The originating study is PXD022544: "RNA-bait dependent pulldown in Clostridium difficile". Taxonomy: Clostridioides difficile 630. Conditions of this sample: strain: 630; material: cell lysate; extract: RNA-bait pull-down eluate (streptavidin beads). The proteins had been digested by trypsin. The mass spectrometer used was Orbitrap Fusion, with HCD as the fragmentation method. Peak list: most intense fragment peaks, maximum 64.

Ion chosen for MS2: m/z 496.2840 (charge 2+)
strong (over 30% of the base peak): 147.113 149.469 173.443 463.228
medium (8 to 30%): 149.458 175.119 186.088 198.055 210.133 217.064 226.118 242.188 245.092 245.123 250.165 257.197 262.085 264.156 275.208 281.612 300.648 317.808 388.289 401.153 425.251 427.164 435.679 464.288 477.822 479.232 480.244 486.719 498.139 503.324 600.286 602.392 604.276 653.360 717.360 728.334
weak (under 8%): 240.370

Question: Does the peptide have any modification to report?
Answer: Yes, the peptide is modified: oxidation on M1.

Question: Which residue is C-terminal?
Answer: K, that is, lysine.

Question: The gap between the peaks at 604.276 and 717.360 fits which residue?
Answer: The spacing comes out at 113.084. That corresponds to leucine or isoleucine (L/I), residue mass 113.084.

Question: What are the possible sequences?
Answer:
  M(ox)NKVDLKK | near certain

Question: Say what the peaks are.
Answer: 147.113 y1, 257.197 y2-18, 262.085 b2, 275.208 y2, 388.289 y3, 425.251 b4-64, 464.288 precursor-64^2, 503.324 y4, 602.392 y5, 604.276 b5, 653.360 b6-64, 717.360 b6

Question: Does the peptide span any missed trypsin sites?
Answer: 2 left uncut: after K3 and K7.

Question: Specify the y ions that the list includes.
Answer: y1, y2, y3, y4 and y5.

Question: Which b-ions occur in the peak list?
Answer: b2, b5 and b6.

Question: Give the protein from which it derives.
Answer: Radical SAM-superfamily protein (CD630_11580, Q18B18), residues 1 to 8.